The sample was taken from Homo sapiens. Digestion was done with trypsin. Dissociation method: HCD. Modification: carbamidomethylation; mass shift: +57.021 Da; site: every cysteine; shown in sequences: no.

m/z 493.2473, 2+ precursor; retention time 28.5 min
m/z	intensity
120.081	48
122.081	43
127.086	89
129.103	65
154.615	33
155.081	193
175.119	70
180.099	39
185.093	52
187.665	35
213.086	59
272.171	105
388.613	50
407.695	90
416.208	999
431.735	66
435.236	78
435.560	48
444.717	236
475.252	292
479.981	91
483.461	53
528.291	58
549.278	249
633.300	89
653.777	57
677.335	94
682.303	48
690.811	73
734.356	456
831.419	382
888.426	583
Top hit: PGPGQNYPR (secure, 99%)
Mods: none
Calculated mass: 984.4777 Da
Error: +2.4 ppm
Cleavages seen: 8 of 8
Protein: Paired box protein Pax-3 (PAX3, P23760)
Taxon: Homo sapiens
Precursor neutral mass: 984.480 Da
Stretches of unproven order: none
Peaks accounted for:
m/z 127.086: a2
m/z 155.081: b2
m/z 175.119: y1
m/z 272.171: y2
m/z 407.695: y7-NH3++
m/z 416.208: y7++
m/z 435.236: y3
m/z 444.717: y8++
m/z 549.278: y4
m/z 677.335: y5
m/z 734.356: y6
m/z 888.426: y8